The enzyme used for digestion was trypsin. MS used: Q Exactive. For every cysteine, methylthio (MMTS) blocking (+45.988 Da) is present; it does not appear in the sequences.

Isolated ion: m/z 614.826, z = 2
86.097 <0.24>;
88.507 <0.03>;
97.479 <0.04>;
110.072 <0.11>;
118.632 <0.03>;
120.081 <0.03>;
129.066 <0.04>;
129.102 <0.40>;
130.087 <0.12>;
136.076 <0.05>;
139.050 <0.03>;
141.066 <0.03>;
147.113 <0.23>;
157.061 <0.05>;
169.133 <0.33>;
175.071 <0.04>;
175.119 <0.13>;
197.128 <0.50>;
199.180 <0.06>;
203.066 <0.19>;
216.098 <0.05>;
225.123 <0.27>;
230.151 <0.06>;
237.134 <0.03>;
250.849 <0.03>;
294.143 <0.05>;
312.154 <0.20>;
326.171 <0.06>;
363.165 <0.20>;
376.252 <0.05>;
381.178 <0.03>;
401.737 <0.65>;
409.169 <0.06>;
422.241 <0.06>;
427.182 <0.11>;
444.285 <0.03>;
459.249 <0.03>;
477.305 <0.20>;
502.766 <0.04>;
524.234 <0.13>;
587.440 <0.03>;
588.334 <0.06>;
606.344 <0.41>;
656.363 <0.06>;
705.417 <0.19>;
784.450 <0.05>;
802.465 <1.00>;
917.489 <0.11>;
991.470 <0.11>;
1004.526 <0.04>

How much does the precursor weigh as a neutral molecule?
It is 1227.637 Da, since (m/z − 1.00728) × 2 gives that value.

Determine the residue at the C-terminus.
Lysine, written K.

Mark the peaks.
ion	m/z
y(1) +K	147.113
y(3) +TK	376.252
y(4) +T	477.305
y(5) +E	606.344
y(6) +V	705.417
y(7) +P	802.465
y(7)++	401.737
y(8) +D	917.489
y(8)++	459.249
y(9) +S	1004.526
y(9)++	502.766
b(2) +(-17.03)-QL	225.123
b(3) +S	312.154
b(4) +D	427.182
b(5) +P	524.234
y(1)-H2O	129.102
y(1)-NH3	130.087
y(5)-H2O	588.334
y(7)-H2O	784.450
b(3)-H2O	294.143
b(4)-H2O	409.169
a(2)	197.128
internal SD-CO	175.071
internal SD	203.066
internal TK	230.151
internal PVE	326.171
internal PVETTK	656.363
L/I immonium	86.097

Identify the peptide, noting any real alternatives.
1. (-17.03)-QLSDPVETTKK	0.99

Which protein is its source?
U3 small nucleolar RNA-associated protein 10 (UTP10, P42945), residues 450 to 460.

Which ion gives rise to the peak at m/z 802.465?
At m/z 802.465: y(7), corresponding to the last 7 residues (PVETTKK), charge 1+.

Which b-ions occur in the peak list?
b2, b3, b4 and b5.

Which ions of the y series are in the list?
y1, y3, y4, y5, y6, y7, y8 and y9.